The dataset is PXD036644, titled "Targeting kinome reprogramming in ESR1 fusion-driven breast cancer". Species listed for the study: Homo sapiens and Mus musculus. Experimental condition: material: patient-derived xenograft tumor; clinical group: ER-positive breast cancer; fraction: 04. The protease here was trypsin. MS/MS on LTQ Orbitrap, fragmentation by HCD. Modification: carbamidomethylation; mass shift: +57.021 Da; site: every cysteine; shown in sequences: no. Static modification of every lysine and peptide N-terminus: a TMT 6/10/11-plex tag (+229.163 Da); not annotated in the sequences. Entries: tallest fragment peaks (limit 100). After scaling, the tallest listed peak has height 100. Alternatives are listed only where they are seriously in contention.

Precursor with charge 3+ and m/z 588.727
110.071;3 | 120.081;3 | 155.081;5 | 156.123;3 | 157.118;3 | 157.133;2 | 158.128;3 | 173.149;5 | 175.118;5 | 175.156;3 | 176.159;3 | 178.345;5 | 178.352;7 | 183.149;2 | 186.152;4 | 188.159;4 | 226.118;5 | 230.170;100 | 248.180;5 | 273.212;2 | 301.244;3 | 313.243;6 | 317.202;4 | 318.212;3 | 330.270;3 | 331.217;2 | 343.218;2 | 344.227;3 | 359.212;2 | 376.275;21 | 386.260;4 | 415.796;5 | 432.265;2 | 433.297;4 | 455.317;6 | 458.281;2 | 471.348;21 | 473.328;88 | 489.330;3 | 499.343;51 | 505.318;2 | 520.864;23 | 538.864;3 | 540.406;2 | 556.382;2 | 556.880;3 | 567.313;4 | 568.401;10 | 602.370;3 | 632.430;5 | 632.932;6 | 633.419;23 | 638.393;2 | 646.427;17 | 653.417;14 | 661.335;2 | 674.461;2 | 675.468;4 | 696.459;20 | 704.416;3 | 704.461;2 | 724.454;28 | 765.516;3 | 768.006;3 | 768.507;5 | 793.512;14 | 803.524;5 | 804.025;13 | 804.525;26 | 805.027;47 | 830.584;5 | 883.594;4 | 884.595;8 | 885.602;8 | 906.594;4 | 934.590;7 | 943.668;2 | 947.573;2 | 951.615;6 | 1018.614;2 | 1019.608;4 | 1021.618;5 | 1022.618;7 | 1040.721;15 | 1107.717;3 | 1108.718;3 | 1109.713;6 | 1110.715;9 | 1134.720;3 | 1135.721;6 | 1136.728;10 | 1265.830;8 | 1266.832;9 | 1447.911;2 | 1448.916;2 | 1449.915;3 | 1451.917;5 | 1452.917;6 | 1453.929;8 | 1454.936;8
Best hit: RLPPIQKPK - fair, 70%
Precursor neutral mass: 1763.159 Da
Peak annotations:
230.170	intact tag
376.275	y1
415.796	y3²⁺
455.317	y2-H2O
473.328	y2
633.419	y7²⁺
646.427	b7²⁺
830.584	y3
1265.830	y7
1266.832	y7 13C